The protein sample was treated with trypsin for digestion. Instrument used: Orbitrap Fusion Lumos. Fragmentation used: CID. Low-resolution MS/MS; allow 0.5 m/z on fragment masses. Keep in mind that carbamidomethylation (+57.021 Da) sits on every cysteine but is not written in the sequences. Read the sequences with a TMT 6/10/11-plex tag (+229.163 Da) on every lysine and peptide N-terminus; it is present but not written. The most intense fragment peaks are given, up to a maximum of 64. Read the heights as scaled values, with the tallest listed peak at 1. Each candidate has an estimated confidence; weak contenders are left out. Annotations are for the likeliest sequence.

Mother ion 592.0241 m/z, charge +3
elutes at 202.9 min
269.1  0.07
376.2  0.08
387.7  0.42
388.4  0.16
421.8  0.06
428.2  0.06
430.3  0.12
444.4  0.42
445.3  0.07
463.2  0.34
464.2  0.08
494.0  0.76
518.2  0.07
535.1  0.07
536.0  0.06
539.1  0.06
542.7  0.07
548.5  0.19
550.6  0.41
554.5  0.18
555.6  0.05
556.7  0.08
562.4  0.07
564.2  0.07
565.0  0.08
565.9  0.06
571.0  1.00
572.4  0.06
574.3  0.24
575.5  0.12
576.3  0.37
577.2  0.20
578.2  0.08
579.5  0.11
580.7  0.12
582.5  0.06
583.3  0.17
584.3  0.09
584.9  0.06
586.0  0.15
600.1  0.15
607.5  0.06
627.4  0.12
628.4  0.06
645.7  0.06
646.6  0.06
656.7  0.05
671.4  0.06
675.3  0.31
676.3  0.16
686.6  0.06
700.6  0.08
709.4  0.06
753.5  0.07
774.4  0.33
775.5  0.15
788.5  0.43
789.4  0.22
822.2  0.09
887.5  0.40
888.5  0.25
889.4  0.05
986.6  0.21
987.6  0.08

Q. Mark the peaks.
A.
| m/z | ion |
|---|---|
| 269.1 | y2 |
| 387.7 | b5²⁺ |
| 444.4 | y8²⁺ |
| 463.2 | y4 |
| 464.2 | y4 iso1 |
| 494.0 | b7²⁺ |
| 548.5 | b13³⁺ |
| 550.6 | b8²⁺ |
| 574.3 | y10²⁺ |
| 576.3 | y5 |
| 586.0 | p-H2O³⁺ |
| 600.1 | b9²⁺ |
| 627.4 | b4 |
| 628.4 | b4 iso1 |
| 675.3 | y6 |
| 676.3 | y6 iso1 |
| 753.5 | b12²⁺ |
| 774.4 | b5 |
| 775.5 | b5 iso1 |
| 788.5 | y7 |
| 789.4 | y7 iso1 |
| 822.2 | b13²⁺ |
| 887.5 | y8 or b6 |
| 986.6 | b7 |
| 987.6 | b7 iso1 |

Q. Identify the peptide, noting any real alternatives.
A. LLGNM[+15.9949]IVIVLGHHL, probability 99%

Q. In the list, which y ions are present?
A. y2, y4, y5, y6, y7, y8 and y10.

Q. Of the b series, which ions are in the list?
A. b4, b5, b7, b8, b9, b12 and b13.

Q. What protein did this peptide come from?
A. Hemoglobin subunit beta-2 (P11517), residues 106 to 119; the same sequence is also encoded elsewhere (other genes: 1).